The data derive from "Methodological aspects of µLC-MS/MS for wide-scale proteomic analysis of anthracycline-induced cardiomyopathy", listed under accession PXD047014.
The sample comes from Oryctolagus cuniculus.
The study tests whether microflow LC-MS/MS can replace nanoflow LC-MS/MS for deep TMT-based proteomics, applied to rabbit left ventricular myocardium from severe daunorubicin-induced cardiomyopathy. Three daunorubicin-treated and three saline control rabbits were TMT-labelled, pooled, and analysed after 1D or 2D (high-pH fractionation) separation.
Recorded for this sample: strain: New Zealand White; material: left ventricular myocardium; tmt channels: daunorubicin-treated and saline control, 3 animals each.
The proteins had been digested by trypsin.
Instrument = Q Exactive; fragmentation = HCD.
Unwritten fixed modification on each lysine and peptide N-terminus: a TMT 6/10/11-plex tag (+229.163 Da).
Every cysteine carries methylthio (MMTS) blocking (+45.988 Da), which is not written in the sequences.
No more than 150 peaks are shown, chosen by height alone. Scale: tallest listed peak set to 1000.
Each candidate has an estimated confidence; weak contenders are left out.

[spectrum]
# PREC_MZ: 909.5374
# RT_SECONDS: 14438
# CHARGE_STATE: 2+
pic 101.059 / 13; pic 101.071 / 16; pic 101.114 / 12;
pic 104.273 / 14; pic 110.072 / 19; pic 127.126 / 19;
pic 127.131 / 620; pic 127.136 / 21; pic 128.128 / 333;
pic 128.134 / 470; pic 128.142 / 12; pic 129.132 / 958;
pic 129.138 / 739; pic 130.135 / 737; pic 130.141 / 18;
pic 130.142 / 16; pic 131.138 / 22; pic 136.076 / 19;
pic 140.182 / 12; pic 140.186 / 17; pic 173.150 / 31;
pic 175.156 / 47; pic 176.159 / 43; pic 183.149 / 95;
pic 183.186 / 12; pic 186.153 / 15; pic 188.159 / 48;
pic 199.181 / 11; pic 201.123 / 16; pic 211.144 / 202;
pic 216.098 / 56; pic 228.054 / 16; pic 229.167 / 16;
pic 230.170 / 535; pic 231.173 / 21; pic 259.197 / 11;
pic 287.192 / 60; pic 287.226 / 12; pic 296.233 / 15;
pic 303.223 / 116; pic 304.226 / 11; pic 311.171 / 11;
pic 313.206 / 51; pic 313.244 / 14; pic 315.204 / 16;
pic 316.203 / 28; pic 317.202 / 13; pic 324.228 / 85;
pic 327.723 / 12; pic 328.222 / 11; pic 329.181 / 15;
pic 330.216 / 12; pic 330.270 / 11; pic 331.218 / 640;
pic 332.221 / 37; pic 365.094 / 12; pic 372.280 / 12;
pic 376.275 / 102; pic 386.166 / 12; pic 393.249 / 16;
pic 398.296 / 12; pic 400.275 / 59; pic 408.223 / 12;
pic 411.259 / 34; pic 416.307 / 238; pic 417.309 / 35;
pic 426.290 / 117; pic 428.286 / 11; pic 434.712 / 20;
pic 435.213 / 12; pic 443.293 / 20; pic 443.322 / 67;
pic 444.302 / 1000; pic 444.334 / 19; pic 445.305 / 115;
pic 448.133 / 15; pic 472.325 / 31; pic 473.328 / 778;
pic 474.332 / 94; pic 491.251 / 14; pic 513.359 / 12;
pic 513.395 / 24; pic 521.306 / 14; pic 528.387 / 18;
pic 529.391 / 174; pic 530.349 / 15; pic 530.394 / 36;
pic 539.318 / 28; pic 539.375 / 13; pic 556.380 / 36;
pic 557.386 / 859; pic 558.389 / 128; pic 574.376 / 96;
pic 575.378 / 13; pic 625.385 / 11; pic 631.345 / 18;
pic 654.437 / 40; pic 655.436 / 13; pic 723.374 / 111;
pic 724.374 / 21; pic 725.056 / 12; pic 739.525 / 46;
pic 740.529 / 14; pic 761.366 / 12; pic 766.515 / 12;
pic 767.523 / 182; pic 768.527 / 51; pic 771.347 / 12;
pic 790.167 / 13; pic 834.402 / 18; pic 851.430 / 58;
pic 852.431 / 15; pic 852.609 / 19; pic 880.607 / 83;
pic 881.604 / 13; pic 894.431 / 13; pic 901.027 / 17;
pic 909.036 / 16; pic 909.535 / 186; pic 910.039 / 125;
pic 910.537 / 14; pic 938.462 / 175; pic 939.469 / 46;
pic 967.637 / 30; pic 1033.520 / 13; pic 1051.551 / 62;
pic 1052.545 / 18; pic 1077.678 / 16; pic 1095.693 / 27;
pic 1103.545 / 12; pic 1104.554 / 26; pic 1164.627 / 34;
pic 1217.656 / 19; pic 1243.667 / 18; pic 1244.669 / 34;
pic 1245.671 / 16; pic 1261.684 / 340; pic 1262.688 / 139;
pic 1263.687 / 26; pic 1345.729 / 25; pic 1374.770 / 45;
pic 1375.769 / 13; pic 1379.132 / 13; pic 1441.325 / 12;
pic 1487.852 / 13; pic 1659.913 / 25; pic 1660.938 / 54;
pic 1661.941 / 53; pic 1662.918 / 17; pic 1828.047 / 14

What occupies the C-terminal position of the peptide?
K, that is, lysine.

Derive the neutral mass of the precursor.
M = (m/z − 1.00728) × 2 = 1817.060 Da.

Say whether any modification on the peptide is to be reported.
None to report.

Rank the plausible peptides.
TIIPLISQCTPK 99%

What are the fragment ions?
imm. Q	101.071
reporter ion	127.126
reporter ion	127.131
reporter ion	127.136
reporter ion	128.128
reporter ion	128.134
reporter ion	128.142
reporter ion	129.132
reporter ion	129.138
reporter ion	130.135
reporter ion	130.141
reporter ion	130.142
reporter ion	131.138
int(IP-CO)	183.149
int(IS)	201.123
int(IP)	211.144
int(SQ)	216.098
whole tag	230.170
whole tag iso1	231.173
a1	303.223
a1 iso1	304.226
int(ISQ-H2O)	311.171
int(IIP)	324.228
int(ISQ)	329.181
b1	331.218
b1 iso1	332.221
int(SQC)	365.094
y1	376.275
int(PLIS)	411.259
a2	416.307
a2 iso1	417.309
b2-H2O	426.290
b2	444.302
b2 iso1	445.305
y2	473.328
y2 iso1	474.332
a3	529.391
a3 iso1	530.394
int(PLISQ)	539.318
b3-H2O	539.375
b3	557.386
b3 iso1	558.389
y3	574.376
y3 iso1	575.378
y9^2	631.345
b4	654.437
b4 iso1	655.436
y4	723.374
y4 iso1	724.374
a5	739.525
a5 iso1	740.529
b5	767.523
b5 iso1	768.527
y5-NH3	834.402
y5	851.430
y5 iso1	852.431
a6	852.609
b6	880.607
b6 iso1	881.604
precursor-NH3^2	901.027
precursor^2	909.535
precursor^2 iso1	910.039
precursor^2 iso2	910.537
y6	938.462
y6 iso1	939.469
b7	967.637
y7	1051.551
y7 iso1	1052.545
b8-H2O	1077.678
b8	1095.693
y8	1164.627
y9-H2O	1243.667
y9	1261.684
y9 iso1	1262.688
y9 iso2	1263.687
b10	1345.729
y10	1374.770
y10 iso1	1375.769
y11	1487.852

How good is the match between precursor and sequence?
Referenced to the computed m/z of 909.5353, the error is +2.3 ppm.

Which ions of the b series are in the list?
b1, b2, b3, b4, b5, b6, b7, b8 and b10.

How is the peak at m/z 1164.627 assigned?
The ion at m/z 1164.627 is y8, corresponding to the last 8 residues (LISQCTPK), charge 1+.

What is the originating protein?
Malate dehydrogenase, mitochondrial (MDH2, A0A5F9CN88), residues 246 to 257.